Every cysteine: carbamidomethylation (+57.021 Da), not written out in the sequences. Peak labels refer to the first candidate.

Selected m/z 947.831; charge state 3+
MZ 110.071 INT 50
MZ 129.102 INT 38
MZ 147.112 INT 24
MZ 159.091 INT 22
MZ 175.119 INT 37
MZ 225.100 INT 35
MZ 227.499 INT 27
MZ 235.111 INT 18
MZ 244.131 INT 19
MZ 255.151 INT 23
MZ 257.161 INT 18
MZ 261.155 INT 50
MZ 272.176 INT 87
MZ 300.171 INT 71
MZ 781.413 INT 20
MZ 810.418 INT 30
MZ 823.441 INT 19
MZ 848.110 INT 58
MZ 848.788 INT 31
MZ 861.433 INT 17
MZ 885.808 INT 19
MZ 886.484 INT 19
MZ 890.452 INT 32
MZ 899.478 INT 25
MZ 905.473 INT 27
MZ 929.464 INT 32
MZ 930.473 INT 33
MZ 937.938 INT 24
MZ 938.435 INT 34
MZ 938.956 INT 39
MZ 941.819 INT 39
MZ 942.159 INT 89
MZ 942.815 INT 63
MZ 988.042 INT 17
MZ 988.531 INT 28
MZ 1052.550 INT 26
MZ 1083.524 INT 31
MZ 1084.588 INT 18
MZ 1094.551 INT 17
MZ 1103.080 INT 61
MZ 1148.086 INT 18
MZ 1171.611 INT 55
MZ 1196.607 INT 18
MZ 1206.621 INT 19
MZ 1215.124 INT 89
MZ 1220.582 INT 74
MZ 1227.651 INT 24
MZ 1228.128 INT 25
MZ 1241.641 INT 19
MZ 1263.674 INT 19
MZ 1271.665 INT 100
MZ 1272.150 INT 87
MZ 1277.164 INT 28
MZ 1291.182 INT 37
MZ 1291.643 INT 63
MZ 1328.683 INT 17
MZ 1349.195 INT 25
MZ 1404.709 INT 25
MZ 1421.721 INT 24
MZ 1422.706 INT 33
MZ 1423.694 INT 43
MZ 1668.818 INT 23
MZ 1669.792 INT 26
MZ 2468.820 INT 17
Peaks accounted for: no ion series assigned
Match: no peptide assigned
Neutral mass: 2840.471 Da

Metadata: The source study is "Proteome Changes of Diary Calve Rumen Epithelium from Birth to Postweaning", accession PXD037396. In terms of species, the sample is from Bos taurus. Sample details: strain: Holstein; material: rumen epithelium. Digestion protease: trypsin. Mass spectrometer: Q Exactive HF. Fragmentation method: HCD.